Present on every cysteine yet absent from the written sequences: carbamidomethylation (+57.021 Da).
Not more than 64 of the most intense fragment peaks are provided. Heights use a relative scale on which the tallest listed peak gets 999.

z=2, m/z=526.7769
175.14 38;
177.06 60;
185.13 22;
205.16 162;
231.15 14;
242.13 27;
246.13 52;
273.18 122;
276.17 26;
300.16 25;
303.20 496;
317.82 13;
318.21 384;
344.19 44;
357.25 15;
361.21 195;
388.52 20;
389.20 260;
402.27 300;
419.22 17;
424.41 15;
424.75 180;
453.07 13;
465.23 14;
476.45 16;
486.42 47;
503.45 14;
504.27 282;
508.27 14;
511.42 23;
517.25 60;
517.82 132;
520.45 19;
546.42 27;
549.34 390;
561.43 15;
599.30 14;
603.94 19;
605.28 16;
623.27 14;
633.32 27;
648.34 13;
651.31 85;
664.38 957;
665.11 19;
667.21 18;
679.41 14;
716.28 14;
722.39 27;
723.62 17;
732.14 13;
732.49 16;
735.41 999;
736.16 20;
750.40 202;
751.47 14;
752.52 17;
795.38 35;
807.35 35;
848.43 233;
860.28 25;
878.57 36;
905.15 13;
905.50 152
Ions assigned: y1 (175.14), a2 (177.06), b2 (205.16), y2 (246.13), b3-H2O (300.16), y3 (303.20), b3 (318.21), a4 (361.21), b4 (389.20), y4 (402.27), y8++ (424.75), b5 (504.27), p-H2O++ (517.82), y5 (549.34), b6-H2O (633.32), b6 (651.31), y6 (664.38), a7 (722.39), y7 (735.41), b7 (750.40), b7 isotope (751.47), b8 (807.35), y8 (848.43), b9 (878.57), y9 (905.50)
Leading candidate: FGLADFVGAR
ID confidence: 0.99
Mods: none | Elemental formula: C49H73N13O13 | Theoretical neutral mass: 1051.5451 Da | Intensity explained: 86% | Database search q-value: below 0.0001 | Source protein: Uncharacterized protein (AB1Y20_011224, A0AB34IM99) | Protein positions: 82-91 | Organism: Prymnesium parvum | Observed mass: 1051.539 Da

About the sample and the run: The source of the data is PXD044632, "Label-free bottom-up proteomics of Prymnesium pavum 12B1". Species of origin: Prymnesium parvum. Sample details: strain: 12B1; material: lyophilized cell pellet; extract: tryptic peptides (urea/SDS lysate). Digestion protease: trypsin. Acquisition: CID on Orbitrap Fusion. Fragments were measured at unit resolution, so match them within 0.5 m/z.